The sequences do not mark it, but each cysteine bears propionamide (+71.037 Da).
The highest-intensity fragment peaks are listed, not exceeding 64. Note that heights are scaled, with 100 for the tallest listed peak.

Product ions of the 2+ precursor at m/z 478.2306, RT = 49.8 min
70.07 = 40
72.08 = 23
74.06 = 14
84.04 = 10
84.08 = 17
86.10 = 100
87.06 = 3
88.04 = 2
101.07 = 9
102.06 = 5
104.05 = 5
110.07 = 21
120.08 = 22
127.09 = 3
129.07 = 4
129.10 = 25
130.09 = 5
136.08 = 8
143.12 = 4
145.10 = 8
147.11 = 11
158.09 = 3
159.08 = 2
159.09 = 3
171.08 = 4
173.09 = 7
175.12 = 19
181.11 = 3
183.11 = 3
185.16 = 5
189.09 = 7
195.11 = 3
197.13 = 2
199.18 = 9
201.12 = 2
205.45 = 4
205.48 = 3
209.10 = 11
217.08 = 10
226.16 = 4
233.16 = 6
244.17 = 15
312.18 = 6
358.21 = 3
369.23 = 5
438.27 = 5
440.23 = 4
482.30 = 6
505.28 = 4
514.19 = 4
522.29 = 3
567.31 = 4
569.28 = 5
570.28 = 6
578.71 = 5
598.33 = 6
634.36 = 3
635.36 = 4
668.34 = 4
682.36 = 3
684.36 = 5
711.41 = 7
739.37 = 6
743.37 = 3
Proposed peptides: {"SEAENHIR": "about even", "ESGENPPPK with an M+1 precursor": "less likely"}
Another sequence also explains some of the peaks.
Observed mass: 954.447 Da
Peak identities for the first candidate: 84.04 (imm E-H2O) | 86.10 (imm L/I) | 87.06 (imm N) | 102.06 (imm E) | 110.07 (imm H) | 158.09 (y1-NH3+) | 175.12 (y1+) | 189.09 (a2+) | 217.08 (b2+) | 522.29 (y4-NH3+) | 668.34 (y5+) | 739.37 (y6+)

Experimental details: The sample material stems from Homo sapiens. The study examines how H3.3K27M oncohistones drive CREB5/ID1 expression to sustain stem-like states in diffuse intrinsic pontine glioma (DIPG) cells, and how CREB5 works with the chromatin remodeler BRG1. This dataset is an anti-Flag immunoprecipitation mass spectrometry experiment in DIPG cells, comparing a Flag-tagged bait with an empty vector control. The enzyme used for digestion was trypsin. MS instrument: Q Exactive HF | fragmentation: HCD.